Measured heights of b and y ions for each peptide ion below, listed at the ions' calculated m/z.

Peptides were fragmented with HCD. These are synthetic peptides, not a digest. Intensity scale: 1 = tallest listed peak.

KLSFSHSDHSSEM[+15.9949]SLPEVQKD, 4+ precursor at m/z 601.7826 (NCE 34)
134.045|0.19 <y1>
242.186|0.05 <b2>
262.140|0.22 <y2>
263.141|0.02 <b7^3+>
329.218|0.03 <b3>
350.692|0.04 <b6^2+>
358.185|0.51 <y6^2+>
390.198|0.13 <y3>
405.191|0.01 <b11^3+>
414.727|0.02 <y7^2+>
448.206|0.19 <b12^3+>
489.267|0.16 <y4>
497.217|0.28 <b13^3+>
526.228|0.06 <b14^3+>
563.319|0.01 <b5>
563.767|0.04 <b10^2+>
596.282|0.02 <y10^2+>
607.283|0.06 <b11^2+>
618.309|0.10 <y5>
671.805|0.34 <b12^2+>
672.311|0.21 <b18^3+>
700.378|0.04 <b6>
715.362|1.00 <y6>
745.322|0.25 <b13^2+>
787.410|0.02 <b7>
788.838|0.21 <b14^2+>
845.380|0.03 <b15^2+>
902.437|0.03 <b8>
915.478|0.02 <y8>

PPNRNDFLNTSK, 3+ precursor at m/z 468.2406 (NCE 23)
147.113|0.07 <y1>
234.145|0.02 <y2>
347.667|0.21 <b6^2+>
421.201|0.02 <b7^2+>
449.235|0.02 <y4>
534.765|0.06 <b9^2+>
562.320|0.03 <y5>
579.300|0.09 <b5>
585.289|0.07 <b10^2+>
604.805|0.07 <y10^2+>
628.805|0.06 <b11^2+>
653.331|1.00 <y11^2+>
709.388|0.12 <y6>
938.458|0.02 <y8>

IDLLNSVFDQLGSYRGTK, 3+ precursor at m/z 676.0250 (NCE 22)
147.113|0.03 <y1>
229.118|0.38 <b2>
342.202|0.39 <b3>
455.286|0.13 <b4>
569.329|0.05 <b5>
636.323|0.17 <y11^2+>
685.857|0.21 <y12^2+>
729.373|0.32 <y13^2+>
786.394|1.00 <y14^2+>
842.936|0.61 <y15^2+>
899.478|0.76 <y16^2+>
956.992|0.48 <y17^2+>

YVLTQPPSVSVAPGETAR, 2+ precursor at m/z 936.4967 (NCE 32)
263.139|0.37 <b2>
347.204|0.08 <y3>
376.223|0.09 <b3>
585.809|0.06 <y12^2+>
630.321|0.18 <y6>
634.336|0.73 <y13^2+>
701.358|0.13 <y7>
800.426|0.06 <y8>
887.458|0.15 <y9>
986.527|0.09 <y10>
1073.559|0.08 <y11>
1170.611|0.21 <y12>
1267.664|1.00 <y13>
1496.770|0.06 <y15>

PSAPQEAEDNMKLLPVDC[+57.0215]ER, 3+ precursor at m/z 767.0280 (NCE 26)
175.119|0.03 <y1>
185.092|0.15 <b2>
256.129|0.34 <b3>
353.182|0.01 <b4>
388.174|0.07 <y6^2+>
464.192|0.08 <y3>
481.241|0.04 <b5>
565.305|0.05 <y9^2+>
610.283|0.04 <b6>
681.320|0.06 <b7>
687.847|0.06 <y11^2+>
706.330|0.34 <b13^2+>
745.361|0.08 <y12^2+>
762.872|0.28 <b14^2+>
775.340|0.94 <y6>
809.882|0.03 <y13^2+>
810.363|0.08 <b8>
845.400|0.12 <y14^2+>
888.424|0.20 <y7>
909.922|0.12 <y15^2+>
918.446|0.05 <b17^2+>
925.390|0.04 <b9>
973.951|0.04 <y16^2+>
1001.508|0.20 <y8>
1022.477|1.00 <y17^2+>
1057.996|0.21 <y18^2+>
1101.512|0.19 <y19^2+>
1129.603|0.02 <y9>
1170.473|0.05 <b11>

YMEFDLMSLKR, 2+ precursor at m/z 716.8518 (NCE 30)
175.119|0.31 <y1>
295.111|0.44 <b2>
424.154|0.29 <b3>
503.330|0.23 <y4>
569.800|0.26 <y9^2+>
634.370|0.30 <y5>
635.320|0.32 <y10^2+>
747.455|0.38 <y6>
862.482|0.56 <y7>
1009.550|0.74 <y8>
1138.593|1.00 <y9>
1269.633|0.13 <y10>